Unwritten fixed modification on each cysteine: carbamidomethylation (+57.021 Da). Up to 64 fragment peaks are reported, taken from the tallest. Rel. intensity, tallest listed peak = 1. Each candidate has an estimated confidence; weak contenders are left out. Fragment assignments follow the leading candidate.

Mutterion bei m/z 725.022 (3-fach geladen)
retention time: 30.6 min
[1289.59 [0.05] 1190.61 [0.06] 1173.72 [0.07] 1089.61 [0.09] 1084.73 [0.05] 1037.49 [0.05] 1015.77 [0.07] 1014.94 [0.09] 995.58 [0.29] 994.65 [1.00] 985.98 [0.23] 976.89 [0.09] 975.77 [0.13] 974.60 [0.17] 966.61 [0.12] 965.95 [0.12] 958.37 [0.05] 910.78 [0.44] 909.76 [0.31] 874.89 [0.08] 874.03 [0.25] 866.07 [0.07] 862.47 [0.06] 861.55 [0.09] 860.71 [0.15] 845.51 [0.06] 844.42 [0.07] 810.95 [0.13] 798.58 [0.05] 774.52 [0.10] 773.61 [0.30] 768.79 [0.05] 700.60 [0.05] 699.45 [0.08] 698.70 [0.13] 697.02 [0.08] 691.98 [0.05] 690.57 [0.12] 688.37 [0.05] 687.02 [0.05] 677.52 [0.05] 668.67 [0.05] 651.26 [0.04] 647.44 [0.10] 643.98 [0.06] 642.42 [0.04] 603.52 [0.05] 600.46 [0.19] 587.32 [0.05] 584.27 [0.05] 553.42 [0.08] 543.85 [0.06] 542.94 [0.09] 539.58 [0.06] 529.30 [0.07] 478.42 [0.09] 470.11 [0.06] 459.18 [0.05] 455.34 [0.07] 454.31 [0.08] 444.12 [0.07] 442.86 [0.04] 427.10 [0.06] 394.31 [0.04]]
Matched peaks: y4 (454.31) | y5 (553.42) | y7 (773.61) | y9 (974.60) | y10 (1089.61) | y11 (1190.61) | y16++ (874.03) | y17++ (909.76) | y18++ (965.95) | y19++ (994.65) | b9++ (442.86) | b11 (1084.73) | b11++ (542.94) | b12++ (600.46) | b16++ (810.95) | b17++ (860.71) | y6-NH3 (699.45) | b14-H2O++ (691.98) | y7 isotope (774.52) | y9 isotope (975.77)
Proposed peptides: {"GKGIAGREDVTDNSGYVSGYK": "99%"}
Modified residues: none
Molecular formula: C92H145N27O34
Share of listed intensity explained: 48%
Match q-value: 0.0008
Organism: Sus scrofa
Observed mass: 2172.044 Da
Residues the ladder does not order: G1-K2, G6-D9, N13-S14, G15-Y16, S18-K21

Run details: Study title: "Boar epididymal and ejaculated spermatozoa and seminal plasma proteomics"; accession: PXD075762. The sample analysed here came from Sus scrofa domesticus. The sample: strain: Pietrain; material: ejaculated spermatozoa; health: mature fertile; fraction: gel band 16; extract: SDS extraction, SDS-PAGE in-gel tryptic digest. Cleavage enzyme: trypsin. MS instrument: LTQ Orbitrap Velos | fragmentation: CID. The fragment scans are low resolution (about ±0.5 m/z).